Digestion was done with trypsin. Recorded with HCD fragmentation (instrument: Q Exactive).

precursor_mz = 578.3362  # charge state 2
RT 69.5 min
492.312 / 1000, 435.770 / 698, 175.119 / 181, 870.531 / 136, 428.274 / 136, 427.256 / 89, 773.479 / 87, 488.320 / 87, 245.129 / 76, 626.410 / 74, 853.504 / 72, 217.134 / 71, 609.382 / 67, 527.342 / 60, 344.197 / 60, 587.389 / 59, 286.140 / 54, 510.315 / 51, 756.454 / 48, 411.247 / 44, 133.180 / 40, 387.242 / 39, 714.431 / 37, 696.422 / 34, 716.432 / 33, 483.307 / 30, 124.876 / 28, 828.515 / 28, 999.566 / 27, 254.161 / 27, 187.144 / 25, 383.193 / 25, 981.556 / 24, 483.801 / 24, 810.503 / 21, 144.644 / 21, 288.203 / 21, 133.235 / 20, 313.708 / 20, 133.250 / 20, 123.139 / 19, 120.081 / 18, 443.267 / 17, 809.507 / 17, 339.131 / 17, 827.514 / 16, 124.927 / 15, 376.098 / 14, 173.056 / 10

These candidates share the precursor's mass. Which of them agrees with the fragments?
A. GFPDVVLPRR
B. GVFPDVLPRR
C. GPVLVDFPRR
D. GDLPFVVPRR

Best fit: D
Compare the matched b and y ions: 3 for A, 4 for B, 3 for C and 14 for D.

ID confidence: 99%
Marked peaks: 120.081: imm(F), 173.056: b2, 175.119: y1, 217.134: internal PF-28, 245.129: internal PF, 254.161: internal PR, 286.140: b3, 313.708: y5^2+, 344.197: internal PFV, 383.193: b4, 387.242: y6^2+, 411.247: y3-17, 427.256: y7-17^2+, 428.274: y3, 435.770: y7^2+, 443.267: internal PFVV, 483.801: y8-17^2+, 492.312: y8^2+, 510.315: y4-17, 527.342: y4, 609.382: y5-17, 626.410: y5, 696.422: internal PFVVPR, 756.454: y6-17, 773.479: y6, 853.504: y7-17, 870.531: y7, 981.556: b9